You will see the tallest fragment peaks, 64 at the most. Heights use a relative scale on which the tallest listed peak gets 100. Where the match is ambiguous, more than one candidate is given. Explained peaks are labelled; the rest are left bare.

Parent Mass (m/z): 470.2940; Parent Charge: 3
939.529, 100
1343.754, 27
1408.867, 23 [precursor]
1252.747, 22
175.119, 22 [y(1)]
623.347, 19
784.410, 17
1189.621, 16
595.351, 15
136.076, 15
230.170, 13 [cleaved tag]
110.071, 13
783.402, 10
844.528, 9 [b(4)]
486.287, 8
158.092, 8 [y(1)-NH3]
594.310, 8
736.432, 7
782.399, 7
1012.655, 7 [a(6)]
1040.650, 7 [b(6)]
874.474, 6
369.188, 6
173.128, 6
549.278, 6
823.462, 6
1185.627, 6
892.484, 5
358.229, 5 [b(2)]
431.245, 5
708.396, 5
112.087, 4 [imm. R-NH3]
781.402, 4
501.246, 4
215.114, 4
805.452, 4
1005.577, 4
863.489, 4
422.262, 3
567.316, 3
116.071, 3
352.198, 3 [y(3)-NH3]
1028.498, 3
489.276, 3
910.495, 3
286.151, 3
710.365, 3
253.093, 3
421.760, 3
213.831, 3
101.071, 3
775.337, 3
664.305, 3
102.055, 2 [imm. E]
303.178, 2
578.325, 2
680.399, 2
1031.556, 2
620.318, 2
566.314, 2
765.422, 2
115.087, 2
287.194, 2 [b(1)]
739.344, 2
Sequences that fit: {"(tmt)-GAEK(tmt)PVPPR": "90%"}
Formula: C58[13C]8H111N15[15N]2O16; Calculated mass: 1407.8604 Da; Mass error: -0.1 ppm; Matched intensity: 20%; Backbone bonds with an ion: 5 of 8; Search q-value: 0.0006; Taxon: Homo sapiens

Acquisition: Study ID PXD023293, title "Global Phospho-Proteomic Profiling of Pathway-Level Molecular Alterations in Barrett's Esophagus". The sample comes from Homo sapiens. The sample: material: esophageal biopsy; multiplexed: Barrett's esophagus, paired adjacent normal and non-Barrett's control biopsies. Digestion: trypsin. Mass spectrometer: Q Exactive HF-X. Fragment peaks have been charge-reduced to 1+ wherever their charge could be determined.